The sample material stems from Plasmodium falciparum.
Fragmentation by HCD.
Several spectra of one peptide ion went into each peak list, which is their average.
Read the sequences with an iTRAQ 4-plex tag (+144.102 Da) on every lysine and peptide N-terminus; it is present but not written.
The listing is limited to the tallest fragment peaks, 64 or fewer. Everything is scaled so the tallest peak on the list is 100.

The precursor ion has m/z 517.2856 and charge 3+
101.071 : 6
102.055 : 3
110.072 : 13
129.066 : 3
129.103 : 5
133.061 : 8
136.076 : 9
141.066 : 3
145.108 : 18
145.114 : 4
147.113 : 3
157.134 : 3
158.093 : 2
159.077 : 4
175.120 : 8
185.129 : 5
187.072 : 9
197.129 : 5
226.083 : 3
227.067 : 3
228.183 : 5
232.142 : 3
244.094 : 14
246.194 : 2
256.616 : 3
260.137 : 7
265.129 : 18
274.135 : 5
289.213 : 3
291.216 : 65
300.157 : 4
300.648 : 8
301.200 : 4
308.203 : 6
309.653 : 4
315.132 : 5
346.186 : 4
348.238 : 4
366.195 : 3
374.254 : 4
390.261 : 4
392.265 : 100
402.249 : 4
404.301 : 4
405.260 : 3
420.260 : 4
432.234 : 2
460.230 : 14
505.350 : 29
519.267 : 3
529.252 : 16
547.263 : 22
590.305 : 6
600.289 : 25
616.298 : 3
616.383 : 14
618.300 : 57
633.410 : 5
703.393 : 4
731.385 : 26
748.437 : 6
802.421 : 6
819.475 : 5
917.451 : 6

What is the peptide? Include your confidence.
SNNSALADQITK - 99%

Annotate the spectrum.
291.216 [y1], 392.265 [y2], 505.350 [y3], 633.410 [y4], 748.437 [y5], 819.475 [y6], 232.142 [b1], 346.186 [b2], 460.230 [b3], 547.263 [b4], 618.300 [b5], 731.385 [b6], 802.421 [b7], 917.451 [b8], 374.254 [y2-H2O], 616.383 [y4-NH3], 308.203 [y4-H2O++], 529.252 [b4-H2O], 600.289 [b5-H2O], 432.234 [a3], 519.267 [a4], 590.305 [a5], 703.393 [a6], 141.066 [internal SA-H2O], 157.134 [internal AL-CO], 159.077 [internal SA], 185.129 [internal AL], 187.072 [internal AD], 244.094 [internal DQ], 300.157 [internal LAD], 315.132 [internal ADQ], 101.071 [Imm-Q], 145.108 [tag ion]

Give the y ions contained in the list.
y1, y2, y3, y4, y5 and y6.

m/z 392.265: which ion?
Ion y2 is the peak at m/z 392.265: the last 2 residues (TK), charge 1+.

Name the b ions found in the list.
b1, b2, b3, b4, b5, b6, b7 and b8.